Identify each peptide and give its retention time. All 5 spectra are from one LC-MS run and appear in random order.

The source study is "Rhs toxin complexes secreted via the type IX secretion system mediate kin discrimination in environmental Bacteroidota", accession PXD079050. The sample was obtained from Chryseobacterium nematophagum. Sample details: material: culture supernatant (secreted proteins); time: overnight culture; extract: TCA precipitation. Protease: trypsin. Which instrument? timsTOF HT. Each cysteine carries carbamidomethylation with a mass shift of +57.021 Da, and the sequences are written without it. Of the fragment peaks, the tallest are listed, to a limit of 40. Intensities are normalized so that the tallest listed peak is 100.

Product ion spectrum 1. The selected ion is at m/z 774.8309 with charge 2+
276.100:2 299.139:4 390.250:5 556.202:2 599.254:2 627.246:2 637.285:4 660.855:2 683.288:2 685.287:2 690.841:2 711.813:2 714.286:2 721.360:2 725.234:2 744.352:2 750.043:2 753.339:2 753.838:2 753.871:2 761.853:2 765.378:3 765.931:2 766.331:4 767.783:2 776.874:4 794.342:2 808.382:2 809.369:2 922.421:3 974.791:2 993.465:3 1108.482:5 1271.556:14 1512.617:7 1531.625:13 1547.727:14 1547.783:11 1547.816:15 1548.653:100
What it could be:
- NYYDANSSEDSRK	0.99
Explained peaks: y3 +SRK 390.250; y6 +SED 721.360; y7 +S 808.382; y8 +N 922.421; y9 +A 993.465; y10 +D 1108.482; y11 +Y 1271.556; b4 556.202; b5 +A 627.246; prec-NH3++ 766.331
Elution time: 17.6 minutes

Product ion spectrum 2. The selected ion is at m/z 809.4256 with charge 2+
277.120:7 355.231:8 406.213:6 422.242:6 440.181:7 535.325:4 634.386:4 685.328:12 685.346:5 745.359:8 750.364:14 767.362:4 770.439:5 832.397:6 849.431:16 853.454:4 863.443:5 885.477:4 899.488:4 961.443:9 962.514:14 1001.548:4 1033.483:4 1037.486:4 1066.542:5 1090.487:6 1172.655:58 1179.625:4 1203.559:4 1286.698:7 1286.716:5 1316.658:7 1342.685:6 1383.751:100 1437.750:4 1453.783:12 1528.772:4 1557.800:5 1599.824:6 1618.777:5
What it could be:
- YAPNPLLVNMVMAGK	0.99
Explained peaks: y4 406.213; y7 +NMV 750.364; y8 +V 849.431; y9 +L 962.514; y11 +PL 1172.655; y12 +N 1286.698; y13 +P 1383.751; y14-NH3 1437.750; internal-PNPL 422.242; internal-PNPLL 535.325
Looks chimeric with: FEYLDVDSINKLY/2 at m/z 809.91, with b2 277.120; b3 440.181; b6 767.362; y9 1066.542; y10 1179.625; y11 1342.685
Elution time: 53.4 minutes

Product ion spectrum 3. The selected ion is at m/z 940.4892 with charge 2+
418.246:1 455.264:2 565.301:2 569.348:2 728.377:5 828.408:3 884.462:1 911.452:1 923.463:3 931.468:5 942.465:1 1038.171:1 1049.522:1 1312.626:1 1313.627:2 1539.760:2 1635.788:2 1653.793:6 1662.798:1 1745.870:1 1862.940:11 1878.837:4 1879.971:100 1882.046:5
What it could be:
- LINNIDNNQIYFDRK	0.99
Explained peaks: y3 +DRK 418.246; y4 +F 565.301; y5 +Y 728.377; y10 1312.626; y12 +NI 1539.760; y13 +N 1653.793; b4 455.264; b8 911.452; y13-H2O 1635.788; prec-H2O++ 931.468; prec 1879.971
Elution time: 35.0 minutes

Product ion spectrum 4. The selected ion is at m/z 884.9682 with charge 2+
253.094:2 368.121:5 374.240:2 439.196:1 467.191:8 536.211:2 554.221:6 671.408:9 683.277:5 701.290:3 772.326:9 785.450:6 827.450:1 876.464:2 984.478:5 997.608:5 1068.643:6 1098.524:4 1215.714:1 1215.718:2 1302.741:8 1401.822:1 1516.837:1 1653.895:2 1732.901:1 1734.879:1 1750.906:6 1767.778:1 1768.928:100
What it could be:
- DHDVSFAIVNPSLLNK	0.99
Explained peaks: y3 +LNK 374.240; y6 +PSL 671.408; y7 +N 785.450; y9 +IV 997.608; y10 +A 1068.643; y11 +F 1215.714; y12 +S 1302.741; y13 +V 1401.822; y14 +D 1516.837; y15 +H 1653.895; y15++ 827.450; b2 +DH 253.094; b3 +D 368.121; b4 +V 467.191; b5 +S 554.221; b6 +F 701.290; b7 +A 772.326; b9 +IV 984.478; b10 +N 1098.524; b5-H2O 536.211; b6-H2O 683.277; a4 439.196; prec 1768.928
Elution time: 47.1 minutes

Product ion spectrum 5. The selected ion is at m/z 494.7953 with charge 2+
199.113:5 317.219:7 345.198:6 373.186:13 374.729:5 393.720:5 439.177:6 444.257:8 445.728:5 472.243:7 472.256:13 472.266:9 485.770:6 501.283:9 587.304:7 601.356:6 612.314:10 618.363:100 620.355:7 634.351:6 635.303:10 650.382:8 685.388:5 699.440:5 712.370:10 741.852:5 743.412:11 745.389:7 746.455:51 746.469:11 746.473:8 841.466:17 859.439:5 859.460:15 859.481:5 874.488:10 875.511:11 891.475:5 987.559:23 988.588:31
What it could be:
- LEKPGFAVK	0.98
Explained peaks: y3 +AVK 317.219; y6 +PGF 618.363; y7 +K 746.455; b7 743.412; prec 988.588; internal-PGFA 373.186; internal-PGFAV 472.256
Elution time: 24.5 minutes